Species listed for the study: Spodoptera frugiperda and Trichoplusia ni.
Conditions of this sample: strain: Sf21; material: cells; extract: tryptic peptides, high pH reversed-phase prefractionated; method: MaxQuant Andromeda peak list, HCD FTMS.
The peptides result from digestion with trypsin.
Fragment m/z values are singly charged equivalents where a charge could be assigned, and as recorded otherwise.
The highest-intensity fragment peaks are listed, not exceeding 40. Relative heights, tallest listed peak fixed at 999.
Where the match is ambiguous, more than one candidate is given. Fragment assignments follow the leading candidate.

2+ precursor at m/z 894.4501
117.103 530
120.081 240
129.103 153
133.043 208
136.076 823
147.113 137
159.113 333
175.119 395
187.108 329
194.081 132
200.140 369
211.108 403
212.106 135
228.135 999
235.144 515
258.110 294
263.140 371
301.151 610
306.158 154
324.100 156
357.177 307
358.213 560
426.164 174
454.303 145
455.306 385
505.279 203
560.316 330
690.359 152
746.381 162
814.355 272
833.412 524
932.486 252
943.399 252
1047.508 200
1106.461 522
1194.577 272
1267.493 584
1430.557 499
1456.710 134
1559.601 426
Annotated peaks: 301.151 b3 | 358.213 y3 | 159.113 a2 | 187.108 b2 | 120.081 imm. F | 505.279 y4 | 129.103 y1-H2O | 690.359 y6 | 147.113 y1
Proposed peptide: SVNIEENAGALANFPNK, probability 85%; another sequence or form, probability 15%
Elemental formula: C77H122N22O27
Calculated monoisotopic mass: 1786.8850 Da
Share of listed intensity explained: 20%
Cleavages seen: 6 of 16
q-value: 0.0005
Residues the ladder does not order: S1-V2, I4-L11, A12-N13, P15-N16